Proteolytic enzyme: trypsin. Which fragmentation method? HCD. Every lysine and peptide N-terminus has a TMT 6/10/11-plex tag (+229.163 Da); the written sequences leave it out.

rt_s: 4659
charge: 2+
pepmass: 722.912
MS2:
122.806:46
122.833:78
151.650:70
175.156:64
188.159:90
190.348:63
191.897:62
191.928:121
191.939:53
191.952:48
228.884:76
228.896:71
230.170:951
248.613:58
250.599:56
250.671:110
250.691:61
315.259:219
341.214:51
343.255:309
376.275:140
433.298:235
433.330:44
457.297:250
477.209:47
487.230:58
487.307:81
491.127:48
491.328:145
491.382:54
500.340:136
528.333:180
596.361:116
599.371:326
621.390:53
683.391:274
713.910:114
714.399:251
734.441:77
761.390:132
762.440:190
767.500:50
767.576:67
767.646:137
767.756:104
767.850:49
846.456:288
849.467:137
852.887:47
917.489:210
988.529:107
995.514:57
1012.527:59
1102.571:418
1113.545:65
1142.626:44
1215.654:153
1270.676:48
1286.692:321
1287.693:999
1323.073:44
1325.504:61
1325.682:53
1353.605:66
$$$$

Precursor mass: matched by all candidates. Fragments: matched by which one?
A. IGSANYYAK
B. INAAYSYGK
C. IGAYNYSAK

Candidate B.

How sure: 99%
Fragment annotation: y1 +K at 376.275, y2 +G at 433.298, y3 +Y at 596.361, y4 +S at 683.391, y5 +Y at 846.456, y6 +A at 917.489, y7 +A at 988.529, y8 +N at 1102.571, b1 +I at 343.255, b2 +N at 457.297, b3 +A at 528.333, b4 +A at 599.371, b5 +Y at 762.440, b6 +S at 849.467, b7 +Y at 1012.527, a1 at 315.259, a3 at 500.340, a5 at 734.441, p-H2O(2+) at 713.910, p-NH3(2+) at 714.399, cleaved tag at 230.170